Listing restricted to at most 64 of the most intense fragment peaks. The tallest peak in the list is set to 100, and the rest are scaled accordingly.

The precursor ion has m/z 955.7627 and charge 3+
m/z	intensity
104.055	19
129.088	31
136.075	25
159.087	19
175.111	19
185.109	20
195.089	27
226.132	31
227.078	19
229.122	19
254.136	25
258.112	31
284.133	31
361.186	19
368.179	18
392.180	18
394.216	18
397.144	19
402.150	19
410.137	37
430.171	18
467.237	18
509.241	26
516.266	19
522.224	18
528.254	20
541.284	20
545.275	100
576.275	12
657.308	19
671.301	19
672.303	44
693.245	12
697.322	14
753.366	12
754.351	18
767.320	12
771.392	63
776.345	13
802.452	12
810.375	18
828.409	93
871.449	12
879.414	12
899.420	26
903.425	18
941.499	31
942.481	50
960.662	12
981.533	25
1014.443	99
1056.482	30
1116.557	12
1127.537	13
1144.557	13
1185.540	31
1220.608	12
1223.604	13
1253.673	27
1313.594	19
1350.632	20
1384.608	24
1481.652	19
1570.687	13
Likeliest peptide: LRDNGDVEDLGEAMMYDIGPEPSWR
Estimated probability: 90%
Molecular formula: C122H185N33O43S2 | Mass error: -2.9 ppm | Share of listed intensity explained: 45% | Cleavages seen: 11 of 24 | Protein match: Hypothetical membrane protein (Cgl0187, Q8NTW5) | Location: 961-985 | Protein's organism: Corynebacterium glutamicum | Order not fixed by the main ion series: L1-D6, V7-E8, G11-E12, M15-D17, P20-E21, P22-R25
Fragment annotation: y_4 545.28, y_6 771.39, y_7 828.41, y_8 941.50, y_11 1350.63, y_12 1481.65, b_6 671.30, b_8 899.42, b_9 1014.44, b_10 1127.54, b_12 1313.59, b_12²⁺ 657.31, b_13 1384.61, y_4-NH3 528.25, y_6-NH3 754.35, y_7-H2O 810.38, b_7-NH3 753.37, int YDI 392.18, int MYD 410.14, imm(M) 104.06, imm(Y) 136.08

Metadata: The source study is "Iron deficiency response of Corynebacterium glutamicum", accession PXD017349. Origin (species): Corynebacterium glutamicum ATCC 13032. Experimental condition: strain: ATCC 13032; genotype: wild type; material: cells; medium: glucose minimal medium; time: late exponential phase; treatment: regular iron; dose: 36 µM iron. Protease used: trypsin. Run on TripleTOF 6600.